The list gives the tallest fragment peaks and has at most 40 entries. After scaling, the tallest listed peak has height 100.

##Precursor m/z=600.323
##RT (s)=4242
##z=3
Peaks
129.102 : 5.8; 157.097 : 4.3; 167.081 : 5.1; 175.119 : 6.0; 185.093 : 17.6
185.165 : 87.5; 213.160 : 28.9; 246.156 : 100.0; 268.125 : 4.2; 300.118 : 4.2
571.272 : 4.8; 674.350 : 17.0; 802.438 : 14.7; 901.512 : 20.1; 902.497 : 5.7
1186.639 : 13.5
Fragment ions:
| m/z | ion |
|---|---|
| 175.119 | y1 +R |
| 246.156 | y2 +A |
| 674.350 | y6 |
| 802.438 | y7 +K |
| 901.512 | y8 +V |
| 1186.639 | y11 +GEV |
| 213.160 | b2 +VI |
| 185.165 | a2 |
| 157.097 | int. PS-CO |
| 167.081 | int. PS-H2O |
| 185.093 | int. PS |
| 300.118 | int. DPS |
| 571.272 | int. PSTGEV |
Best hit: VIDPSTGEVVKEIADAR
How sure: 0.90
Elemental formula: C77H131N21O28 | Explained intensity: 95% | Cleavages seen: 7 of 16 | Precursor neutral mass: 1797.947 Da

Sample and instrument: Species sampled: Microbacterium sp. LEw-1055. Experimental condition: strain: Viu22. Cleaved with trypsin. Which instrument? Q Exactive HF.